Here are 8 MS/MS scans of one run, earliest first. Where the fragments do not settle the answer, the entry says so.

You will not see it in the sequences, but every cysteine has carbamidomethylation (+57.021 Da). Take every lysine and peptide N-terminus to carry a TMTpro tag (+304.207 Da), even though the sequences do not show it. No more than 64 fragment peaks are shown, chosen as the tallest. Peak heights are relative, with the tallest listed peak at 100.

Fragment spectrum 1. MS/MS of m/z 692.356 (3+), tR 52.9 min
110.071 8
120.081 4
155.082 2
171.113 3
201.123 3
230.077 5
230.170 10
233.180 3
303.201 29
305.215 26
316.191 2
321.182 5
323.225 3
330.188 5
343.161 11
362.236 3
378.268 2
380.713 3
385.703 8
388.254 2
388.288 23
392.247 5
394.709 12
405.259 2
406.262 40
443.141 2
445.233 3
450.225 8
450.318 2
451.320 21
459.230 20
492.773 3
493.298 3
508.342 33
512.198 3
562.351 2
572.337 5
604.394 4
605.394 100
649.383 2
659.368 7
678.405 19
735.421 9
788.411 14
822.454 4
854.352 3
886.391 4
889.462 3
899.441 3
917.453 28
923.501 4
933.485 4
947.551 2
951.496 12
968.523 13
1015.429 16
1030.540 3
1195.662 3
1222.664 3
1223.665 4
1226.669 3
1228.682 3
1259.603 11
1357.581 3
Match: TPS(+79.97)SEELGGDIPGK, 70%; or TPSS(+79.97)EELGGDIPGK, 25%
Fragment annotation for the first candidate:
110.071 8 ?
120.081 4 ?
155.082 2 int(PG)
171.113 3 int(LG)
201.123 3 ?
230.077 5 int(GGD)
230.170 10 ?
233.180 3 ?
303.201 29 y3 2+
305.215 26 tag ion
316.191 2 ?
321.182 5 ?
323.225 3 ?
330.188 5 ?
343.161 11 int(LGGD)
362.236 3 ?
378.268 2 a1
380.713 3 ?
385.703 8 ?
388.254 2 ?
388.288 23 ?
392.247 5 ?
394.709 12 ?
405.259 2 ?
406.262 40 b1
443.141 2 ?
445.233 3 ?
450.225 8 ?
450.318 2 ?
451.320 21 y1
459.230 20 ?
492.773 3 ?
493.298 3 ?
508.342 33 y2
512.198 3 ?
562.351 2 ?
572.337 5 b3-H3PO4
604.394 4 ?
605.394 100 y3
649.383 2 ?
659.368 7 b4-H3PO4
678.405 19 ?
735.421 9 ?
788.411 14 b5-H3PO4
822.454 4 ?
854.352 3 ?
886.391 4 b5
889.462 3 ?
899.441 3 ?
917.453 28 b6-H3PO4
923.501 4 ?
933.485 4 ?
947.551 2 y7
951.496 12 ?
968.523 13 ?
1015.429 16 b6
1030.540 3 b7-H3PO4
1195.662 3 ?
1222.664 3 ?
1223.665 4 ?
1226.669 3 ?
1228.682 3 ?
1259.603 11 b10-H3PO4
1357.581 3 b10

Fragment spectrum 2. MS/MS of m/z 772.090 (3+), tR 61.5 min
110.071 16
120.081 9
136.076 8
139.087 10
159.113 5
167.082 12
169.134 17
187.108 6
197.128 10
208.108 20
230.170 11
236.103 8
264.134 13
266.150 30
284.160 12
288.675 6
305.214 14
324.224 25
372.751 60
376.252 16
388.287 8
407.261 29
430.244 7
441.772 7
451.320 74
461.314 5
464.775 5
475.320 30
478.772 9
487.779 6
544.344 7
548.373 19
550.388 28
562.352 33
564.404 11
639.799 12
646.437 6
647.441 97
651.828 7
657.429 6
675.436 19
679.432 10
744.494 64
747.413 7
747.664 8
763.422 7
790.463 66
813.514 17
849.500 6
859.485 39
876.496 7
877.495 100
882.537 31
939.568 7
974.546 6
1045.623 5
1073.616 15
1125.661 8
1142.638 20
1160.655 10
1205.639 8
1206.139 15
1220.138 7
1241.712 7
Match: AVSLDSPVSVGSS(+79.97)PPVK, 95%
Fragment annotation:
110.071 16 ?
120.081 9 ?
136.076 8 ?
139.087 10 ?
159.113 5 int(VS-CO)
167.082 12 ?
169.134 17 int(PV-CO)
187.108 6 int(VS)
197.128 10 int(PV)
208.108 20 ?
230.170 11 ?
236.103 8 ?
264.134 13 ?
266.150 30 int(SPV-H2O)
284.160 12 int(SPV)
288.675 6 ?
305.214 14 tag ion
324.224 25 y3 2+
372.751 60 y4 2+
376.252 16 b1
388.287 8 ?
407.261 29 y5-H3PO4 2+
430.244 7 ?
441.772 7 ?
451.320 74 y1
461.314 5 ?
464.775 5 ?
475.320 30 b2
478.772 9 ?
487.779 6 ?
544.344 7 b3-H2O
548.373 19 ?
550.388 28 y2
562.352 33 b3
564.404 11 ?
639.799 12 ?
646.437 6 ?
647.441 97 y3
651.828 7 ?
657.429 6 b4-H2O
675.436 19 b4
679.432 10 ?
744.494 64 y4
747.413 7 ?
747.664 8 ?
763.422 7 ?
790.463 66 b5
813.514 17 y5-H3PO4
849.500 6 a6
859.485 39 b6-H2O
876.496 7 ?
877.495 100 b6
882.537 31 ?
939.568 7 ?
974.546 6 b7
1045.623 5 a8
1073.616 15 b8
1125.661 8 ?
1142.638 20 b9-H2O
1160.655 10 b9
1205.639 8 ?
1206.139 15 ?
1220.138 7 ?
1241.712 7 b10-H2O

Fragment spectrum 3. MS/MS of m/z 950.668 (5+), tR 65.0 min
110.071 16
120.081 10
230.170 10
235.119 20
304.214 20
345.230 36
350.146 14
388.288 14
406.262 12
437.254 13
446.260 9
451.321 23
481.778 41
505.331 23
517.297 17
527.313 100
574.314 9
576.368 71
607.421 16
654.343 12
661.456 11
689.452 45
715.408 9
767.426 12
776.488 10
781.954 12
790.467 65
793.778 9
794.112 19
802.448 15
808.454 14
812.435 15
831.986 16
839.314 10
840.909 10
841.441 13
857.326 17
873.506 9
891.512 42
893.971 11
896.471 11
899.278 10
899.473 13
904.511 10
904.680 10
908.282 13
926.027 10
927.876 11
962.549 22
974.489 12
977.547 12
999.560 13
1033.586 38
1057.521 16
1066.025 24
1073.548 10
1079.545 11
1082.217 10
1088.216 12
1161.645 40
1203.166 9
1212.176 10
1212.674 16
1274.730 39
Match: TVAISDAAQLPHDYCTT(+79.97)PGGTLFSTT(+79.97)PGGTRIIYDRK, 80%; or TVAISDAAQLPHDYCT(+79.97)TPGGTLFSTT(+79.97)PGGTRIIYDRK, 10%
Fragment annotation for the first candidate:
110.071 16 immonium H
120.081 10 immonium F
230.170 10 ?
235.119 20 int(PH)
304.214 20 y2 2+
345.230 36 ?
350.146 14 int(PHD)
388.288 14 ?
406.262 12 b1
437.254 13 ?
446.260 9 ?
451.321 23 y1
481.778 41 ?
505.331 23 b2
517.297 17 ?
527.313 100 y11 3+
574.314 9 ?
576.368 71 b3
607.421 16 y2
654.343 12 ?
661.456 11 a4
689.452 45 b4
715.408 9 ?
767.426 12 ?
776.488 10 b5
781.954 12 y11-NH3 2+
790.467 65 y11 2+
793.778 9 ?
794.112 19 ?
802.448 15 ?
808.454 14 ?
812.435 15 b13 2+
831.986 16 y12-H3PO4 2+
839.314 10 ?
840.909 10 ?
841.441 13 ?
857.326 17 ?
873.506 9 b6-H2O
891.512 42 b6
893.971 11 b14 2+
896.471 11 ?
899.278 10 ?
899.473 13 ?
904.511 10 ?
904.680 10 ?
908.282 13 ?
926.027 10 y14-H3PO4 2+
927.876 11 ?
962.549 22 b7
974.489 12 ?
977.547 12 ?
999.560 13 y15-H3PO4 2+
1033.586 38 b8
1057.521 16 ?
1066.025 24 b17-H3PO4 2+
1073.548 10 ?
1079.545 11 ?
1082.217 10 ?
1088.216 12 ?
1161.645 40 b9
1203.166 9 ?
1212.176 10 y20-H3PO4 2+
1212.674 16 y20-H3PO4 2+ iso1
1274.730 39 b10

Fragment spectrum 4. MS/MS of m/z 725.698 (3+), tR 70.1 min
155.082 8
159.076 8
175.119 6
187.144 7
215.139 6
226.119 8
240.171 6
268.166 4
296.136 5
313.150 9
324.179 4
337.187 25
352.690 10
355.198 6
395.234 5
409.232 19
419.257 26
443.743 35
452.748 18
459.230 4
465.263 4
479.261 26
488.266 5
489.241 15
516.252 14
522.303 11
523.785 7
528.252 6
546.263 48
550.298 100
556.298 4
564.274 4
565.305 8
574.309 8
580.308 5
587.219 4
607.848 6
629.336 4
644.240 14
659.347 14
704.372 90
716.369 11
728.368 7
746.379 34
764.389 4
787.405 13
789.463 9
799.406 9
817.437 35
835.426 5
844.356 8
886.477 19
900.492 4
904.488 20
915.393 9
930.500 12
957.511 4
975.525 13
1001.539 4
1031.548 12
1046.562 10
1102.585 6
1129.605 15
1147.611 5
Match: NMPGLSAATLASLGGTS(+79.97)SR, 45%; or NMPGLSAATLASLGGTSS(+79.97)R, 40%; or NMPGLSAATLASLGGT(+79.97)SSR, 10%
Fragment annotation for the first candidate:
155.082 8 int(PG)
159.076 8 int(SA)
175.119 6 y1
187.144 7 int(TL-CO)
215.139 6 int(TL)
226.119 8 ?
240.171 6 ?
268.166 4 int(PGL)
296.136 5 ?
313.150 9 ?
324.179 4 ?
337.187 25 ?
352.690 10 ?
355.198 6 int(PGLS)
395.234 5 ?
409.232 19 ?
419.257 26 b1
443.743 35 ?
452.748 18 ?
459.230 4 ?
465.263 4 ?
479.261 26 ?
488.266 5 ?
489.241 15 y5-H3PO4
516.252 14 ?
522.303 11 a2
523.785 7 ?
528.252 6 ?
546.263 48 y6-H3PO4
550.298 100 b2
556.298 4 ?
564.274 4 ?
565.305 8 ?
574.309 8 ?
580.308 5 ?
587.219 4 y5
607.848 6 ?
629.336 4 b3-H2O
644.240 14 y6
659.347 14 y7-H3PO4
704.372 90 b4
716.369 11 ?
728.368 7 ?
746.379 34 y8-H3PO4
764.389 4 ?
787.405 13 ?
789.463 9 ?
799.406 9 ?
817.437 35 ?
835.426 5 ?
844.356 8 y8
886.477 19 b6-H2O
900.492 4 ?
904.488 20 b6
915.393 9 y9
930.500 12 y10-H3PO4
957.511 4 b7-H2O
975.525 13 b7
1001.539 4 ?
1031.548 12 y11-H3PO4
1046.562 10 b8
1102.585 6 y12-H3PO4
1129.605 15 b9-H2O
1147.611 5 b9

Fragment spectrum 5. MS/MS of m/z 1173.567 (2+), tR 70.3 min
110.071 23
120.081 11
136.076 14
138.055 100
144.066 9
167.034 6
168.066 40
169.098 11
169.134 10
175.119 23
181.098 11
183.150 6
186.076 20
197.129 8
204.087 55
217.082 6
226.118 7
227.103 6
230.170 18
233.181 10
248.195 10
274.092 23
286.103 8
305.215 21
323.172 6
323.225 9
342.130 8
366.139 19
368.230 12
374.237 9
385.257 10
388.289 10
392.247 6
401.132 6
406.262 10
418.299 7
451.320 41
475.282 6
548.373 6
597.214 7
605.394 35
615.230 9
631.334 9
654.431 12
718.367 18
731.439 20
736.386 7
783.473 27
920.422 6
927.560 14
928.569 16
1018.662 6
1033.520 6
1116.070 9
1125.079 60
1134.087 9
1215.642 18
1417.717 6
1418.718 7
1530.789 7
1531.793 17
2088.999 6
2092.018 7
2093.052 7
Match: ST(+79.97)QDLSDVSMDEVGIPLR, 60%; or S(+79.97)TQDLSDVSMDEVGIPLR, 35%
Fragment annotation for the first candidate:
110.071 23 ?
120.081 11 ?
136.076 14 ?
138.055 100 ?
144.066 9 ?
167.034 6 ?
168.066 40 ?
169.098 11 ?
169.134 10 ?
175.119 23 y1
181.098 11 ?
183.150 6 ?
186.076 20 ?
197.129 8 ?
204.087 55 ?
217.082 6 ?
226.118 7 ?
227.103 6 ?
230.170 18 ?
233.181 10 ?
248.195 10 ?
274.092 23 ?
286.103 8 ?
305.215 21 tag ion
323.172 6 ?
323.225 9 ?
342.130 8 ?
366.139 19 ?
368.230 12 y3-NH3
374.237 9 ?
385.257 10 y3
388.289 10 ?
392.247 6 b1
401.132 6 ?
406.262 10 ?
418.299 7 ?
451.320 41 ?
475.282 6 b2-H3PO4
548.373 6 ?
597.214 7 ?
605.394 35 ?
615.230 9 ?
631.334 9 ?
654.431 12 y6
718.367 18 b4-H3PO4
731.439 20 ?
736.386 7 ?
783.473 27 y7
920.422 6 ?
927.560 14 ?
928.569 16 ?
1018.662 6 ?
1033.520 6 b7-H3PO4
1116.070 9 ?
1125.079 60 ?
1134.087 9 ?
1215.642 18 y11
1417.717 6 ?
1418.718 7 ?
1530.789 7 y14
1531.793 17 ?
2088.999 6 ?
2092.018 7 ?
2093.052 7 ?

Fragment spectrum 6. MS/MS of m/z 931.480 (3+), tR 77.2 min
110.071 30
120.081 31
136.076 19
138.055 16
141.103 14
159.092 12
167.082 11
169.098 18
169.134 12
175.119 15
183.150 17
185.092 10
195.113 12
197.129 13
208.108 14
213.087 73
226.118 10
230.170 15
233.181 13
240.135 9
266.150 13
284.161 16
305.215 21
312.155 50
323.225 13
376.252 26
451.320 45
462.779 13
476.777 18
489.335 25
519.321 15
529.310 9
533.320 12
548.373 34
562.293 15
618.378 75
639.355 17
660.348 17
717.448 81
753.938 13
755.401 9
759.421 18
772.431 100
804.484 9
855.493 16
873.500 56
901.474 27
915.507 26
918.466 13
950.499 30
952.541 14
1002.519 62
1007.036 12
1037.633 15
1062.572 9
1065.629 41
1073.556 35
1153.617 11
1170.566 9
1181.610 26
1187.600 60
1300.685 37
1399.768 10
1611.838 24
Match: AIEVSS(+79.97)PLPDVLNATEPLSTAQR, 85%
Fragment annotation:
110.071 30 ?
120.081 31 ?
136.076 19 ?
138.055 16 ?
141.103 14 ?
159.092 12 ?
167.082 11 ?
169.098 18 ?
169.134 12 ?
175.119 15 y1
183.150 17 ?
185.092 10 int(PD-CO)
195.113 12 ?
197.129 13 ?
208.108 14 ?
213.087 73 int(PD)
226.118 10 ?
230.170 15 ?
233.181 13 ?
240.135 9 ?
266.150 13 ?
284.161 16 ?
305.215 21 tag ion
312.155 50 int(PDV)
323.225 13 ?
376.252 26 b1
451.320 45 ?
462.779 13 ?
476.777 18 ?
489.335 25 b2
519.321 15 ?
529.310 9 ?
533.320 12 ?
548.373 34 ?
562.293 15 y5
618.378 75 b3
639.355 17 ?
660.348 17 ?
717.448 81 b4
753.938 13 ?
755.401 9 y7-NH3
759.421 18 ?
772.431 100 y7
804.484 9 b5
855.493 16 ?
873.500 56 b6-H3PO4
901.474 27 y8
915.507 26 ?
918.466 13 ?
950.499 30 ?
952.541 14 ?
1002.519 62 y9
1007.036 12 ?
1037.633 15 ?
1062.572 9 ?
1065.629 41 ?
1073.556 35 y10
1153.617 11 a8
1170.566 9 y11-NH3
1181.610 26 b8
1187.600 60 y11
1300.685 37 y12
1399.768 10 y13
1611.838 24 y15

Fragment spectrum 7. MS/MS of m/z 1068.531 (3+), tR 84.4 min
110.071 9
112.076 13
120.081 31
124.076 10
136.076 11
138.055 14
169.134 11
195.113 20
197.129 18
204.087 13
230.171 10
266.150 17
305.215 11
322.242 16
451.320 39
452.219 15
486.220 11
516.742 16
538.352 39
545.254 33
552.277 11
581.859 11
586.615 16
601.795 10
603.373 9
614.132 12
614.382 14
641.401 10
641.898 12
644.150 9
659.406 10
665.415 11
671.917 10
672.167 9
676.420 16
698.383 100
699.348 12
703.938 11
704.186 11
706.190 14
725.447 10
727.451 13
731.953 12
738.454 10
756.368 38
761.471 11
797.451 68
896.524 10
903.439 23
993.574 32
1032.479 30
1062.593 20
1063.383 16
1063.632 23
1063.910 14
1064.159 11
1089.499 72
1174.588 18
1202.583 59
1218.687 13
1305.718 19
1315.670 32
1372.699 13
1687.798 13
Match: SCFGFEGLLGAEDLSGVS(+79.97)PVVCSK, 99%
Fragment annotation:
110.071 9 ?
112.076 13 ?
120.081 31 immonium F
124.076 10 ?
136.076 11 ?
138.055 14 ?
169.134 11 int(PV-CO)
195.113 20 ?
197.129 18 int(PV)
204.087 13 ?
230.171 10 ?
266.150 17 ?
305.215 11 tag ion
322.242 16 ?
451.320 39 y1
452.219 15 ?
486.220 11 ?
516.742 16 ?
538.352 39 y2
545.254 33 ?
552.277 11 b2
581.859 11 ?
586.615 16 ?
601.795 10 ?
603.373 9 ?
614.132 12 ?
614.382 14 ?
641.401 10 ?
641.898 12 ?
644.150 9 ?
659.406 10 ?
665.415 11 ?
671.917 10 ?
672.167 9 ?
676.420 16 ?
698.383 100 y3
699.348 12 b3
703.938 11 ?
704.186 11 ?
706.190 14 ?
725.447 10 ?
727.451 13 ?
731.953 12 ?
738.454 10 ?
756.368 38 b4
761.471 11 ?
797.451 68 y4
896.524 10 y5
903.439 23 b5
993.574 32 y6
1032.479 30 b6
1062.593 20 y7-H3PO4
1063.383 16 ?
1063.632 23 ?
1063.910 14 ?
1064.159 11 ?
1089.499 72 b7
1174.588 18 a8
1202.583 59 b8
1218.687 13 y9-H3PO4
1305.718 19 y10-H3PO4
1315.670 32 b9
1372.699 13 b10
1687.798 13 b13

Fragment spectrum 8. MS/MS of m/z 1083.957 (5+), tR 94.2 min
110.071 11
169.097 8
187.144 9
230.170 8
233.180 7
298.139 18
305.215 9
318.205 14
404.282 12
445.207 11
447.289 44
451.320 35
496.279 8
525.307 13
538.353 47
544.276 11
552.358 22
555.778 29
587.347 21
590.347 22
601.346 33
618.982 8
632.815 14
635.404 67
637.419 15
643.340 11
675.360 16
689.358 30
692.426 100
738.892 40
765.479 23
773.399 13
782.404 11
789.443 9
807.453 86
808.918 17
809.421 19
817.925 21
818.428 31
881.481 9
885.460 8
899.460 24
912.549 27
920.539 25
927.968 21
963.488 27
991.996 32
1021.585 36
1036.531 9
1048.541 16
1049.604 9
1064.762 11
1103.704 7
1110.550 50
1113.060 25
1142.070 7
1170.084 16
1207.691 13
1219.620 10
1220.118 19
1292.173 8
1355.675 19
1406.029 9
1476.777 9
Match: SKS(+79.97)PLPPEEEAKDEEEDQTLVNLDTYTSDLHFQVSK, 75%; or S(+79.97)KSPLPPEEEAKDEEEDQTLVNLDTYTSDLHFQVSK, 10%
Fragment annotation for the first candidate:
110.071 11 immonium H
169.097 8 ?
187.144 9 ?
230.170 8 ?
233.180 7 ?
298.139 18 ?
305.215 9 tag ion
318.205 14 ?
404.282 12 ?
445.207 11 ?
447.289 44 b3-H3PO4 2+
451.320 35 y1
496.279 8 b3 2+
525.307 13 y6 2+
538.353 47 y2
544.276 11 ?
552.358 22 b5-H3PO4 2+
555.778 29 ?
587.347 21 ?
590.347 22 ?
601.346 33 b5 2+
618.982 8 ?
632.815 14 ?
635.404 67 ?
637.419 15 y3
643.340 11 ?
675.360 16 ?
689.358 30 ?
692.426 100 ?
738.892 40 ?
765.479 23 y4
773.399 13 ?
782.404 11 ?
789.443 9 ?
807.453 86 ?
808.918 17 ?
809.421 19 ?
817.925 21 ?
818.428 31 b9-H2O 2+
881.481 9 ?
885.460 8 ?
899.460 24 ?
912.549 27 y5
920.539 25 ?
927.968 21 ?
963.488 27 ?
991.996 32 ?
1021.585 36 ?
1036.531 9 y15 2+
1048.541 16 ?
1049.604 9 y6
1064.762 11 ?
1103.704 7 b5-H3PO4
1110.550 50 ?
1113.060 25 ?
1142.070 7 ?
1170.084 16 ?
1207.691 13 ?
1219.620 10 ?
1220.118 19 ?
1292.173 8 ?
1355.675 19 ?
1406.029 9 ?
1476.777 9 ?

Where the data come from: Organism of origin: Homo sapiens. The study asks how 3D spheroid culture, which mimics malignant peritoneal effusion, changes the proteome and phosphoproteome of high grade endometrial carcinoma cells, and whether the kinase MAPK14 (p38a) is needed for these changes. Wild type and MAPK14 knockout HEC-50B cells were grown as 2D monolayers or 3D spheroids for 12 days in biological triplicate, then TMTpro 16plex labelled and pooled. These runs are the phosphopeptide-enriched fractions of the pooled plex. Conditions of this sample: strain: HEC-50B; material: cells; time: 12 days culture; extract: phosphopeptides (Fe-NTA enrichment); mixed conditions: wild type and MAPK14 knockout, 2D monolayer and 3D spheroid; fraction: 2. Enzymatic digestion was performed using trypsin. The mass spectrometer used was Orbitrap Exploris 480, with HCD as the fragmentation method.